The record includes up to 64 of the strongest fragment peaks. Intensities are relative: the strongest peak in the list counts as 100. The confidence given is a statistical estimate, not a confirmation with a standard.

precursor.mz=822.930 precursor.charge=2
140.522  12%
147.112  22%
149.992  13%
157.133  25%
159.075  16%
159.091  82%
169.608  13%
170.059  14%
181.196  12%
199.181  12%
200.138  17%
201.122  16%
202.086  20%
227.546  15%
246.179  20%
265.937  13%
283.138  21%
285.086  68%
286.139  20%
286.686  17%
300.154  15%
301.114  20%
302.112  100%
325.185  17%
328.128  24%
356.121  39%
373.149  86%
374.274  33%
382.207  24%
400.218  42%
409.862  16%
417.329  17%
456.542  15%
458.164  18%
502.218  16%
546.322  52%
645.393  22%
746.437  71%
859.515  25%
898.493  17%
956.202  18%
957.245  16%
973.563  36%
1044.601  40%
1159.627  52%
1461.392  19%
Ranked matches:
1. WDALDANLTVGDKVK (99%)
Mods: none; Intensity explained: 57%; Cleavages seen: 12 of 14; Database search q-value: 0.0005; Observed mass: 1643.845 Da; Order not fixed by the main ion series: W1-D2, G11-D12
What each peak is: 147.112 y1, 246.179 y2, 374.274 y3, 546.322 y5, 645.393 y6, 746.437 y7, 859.515 y8, 973.563 y9, 1044.601 y10, 1159.627 y11, 302.112 b2, 373.149 b3, 201.122 internal TV, 300.154 internal DAL, 301.114 internal DAN, 400.218 internal ANLT, 159.091 immonium W

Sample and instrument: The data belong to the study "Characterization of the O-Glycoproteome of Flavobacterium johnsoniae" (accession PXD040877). The sample was prepared from Flavobacterium johnsoniae UW101. Sample conditions: strain: UW101; material: soluble fraction; extract: SDS-PAGE gel bands, trypsin digest. Enzyme used for proteolysis: trypsin. Note that the instrument was Orbitrap Fusion Lumos.